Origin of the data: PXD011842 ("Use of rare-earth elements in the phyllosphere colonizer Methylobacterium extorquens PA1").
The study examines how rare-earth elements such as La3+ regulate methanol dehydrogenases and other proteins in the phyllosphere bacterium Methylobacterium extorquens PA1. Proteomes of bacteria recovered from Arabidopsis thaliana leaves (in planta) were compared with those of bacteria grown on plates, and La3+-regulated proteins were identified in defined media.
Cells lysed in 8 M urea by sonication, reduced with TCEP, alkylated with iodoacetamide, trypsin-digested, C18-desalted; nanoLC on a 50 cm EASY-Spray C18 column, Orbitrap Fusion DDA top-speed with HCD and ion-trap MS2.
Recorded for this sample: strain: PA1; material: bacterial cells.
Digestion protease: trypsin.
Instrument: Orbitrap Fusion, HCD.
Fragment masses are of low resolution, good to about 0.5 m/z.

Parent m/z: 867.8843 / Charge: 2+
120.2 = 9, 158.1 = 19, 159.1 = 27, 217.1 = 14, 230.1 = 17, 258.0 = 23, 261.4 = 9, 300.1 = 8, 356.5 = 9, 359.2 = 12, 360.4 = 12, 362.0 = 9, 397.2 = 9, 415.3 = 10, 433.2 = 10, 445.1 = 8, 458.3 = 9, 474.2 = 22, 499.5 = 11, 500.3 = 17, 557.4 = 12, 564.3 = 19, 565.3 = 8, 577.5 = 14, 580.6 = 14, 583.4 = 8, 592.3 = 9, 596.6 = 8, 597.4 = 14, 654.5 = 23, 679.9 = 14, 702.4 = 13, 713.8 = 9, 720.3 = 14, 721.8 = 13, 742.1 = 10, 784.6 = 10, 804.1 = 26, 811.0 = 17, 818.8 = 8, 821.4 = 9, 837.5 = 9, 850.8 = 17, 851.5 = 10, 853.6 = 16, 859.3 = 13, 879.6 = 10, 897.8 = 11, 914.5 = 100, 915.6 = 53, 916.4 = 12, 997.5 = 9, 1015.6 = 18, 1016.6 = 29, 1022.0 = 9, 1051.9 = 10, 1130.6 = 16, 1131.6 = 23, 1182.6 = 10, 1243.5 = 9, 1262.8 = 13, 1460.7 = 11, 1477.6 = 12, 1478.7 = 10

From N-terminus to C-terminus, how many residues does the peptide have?
14 residues.

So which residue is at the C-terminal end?
Arginine (R)

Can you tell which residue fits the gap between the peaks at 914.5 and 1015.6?
The residue mass of threonine (T) is 101.0, which matches the gap of 101.1.

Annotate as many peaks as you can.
{"597.4": "y4", "654.5": "y5", "914.5": "y7", "1015.6": "y8", "1130.6": "y9", "1477.6": "y12", "258.0": "b2", "359.2": "b3", "474.2": "b4", "720.3": "b6", "821.4": "b7", "158.1": "y1-NH3", "433.2": "y3-NH3", "997.5": "y8-H2O", "1460.7": "y12-NH3", "702.4": "b6-H2O", "230.1": "a2", "859.3": "p-H2O^2", "120.2": "imm F", "915.6": "y7 isotope", "1478.7": "y12 isotope"}

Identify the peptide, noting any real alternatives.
{"WATDMDTPYGFQFR": "very strong, 99%"}

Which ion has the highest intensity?
The signal at m/z 914.5 is annotated y7: the last 7 residues (PYGFQFR), charge 1+.

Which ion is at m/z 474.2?
The peak at m/z 474.2 belongs to b4, i.e. the first 4 residues (WATD), charge 1+.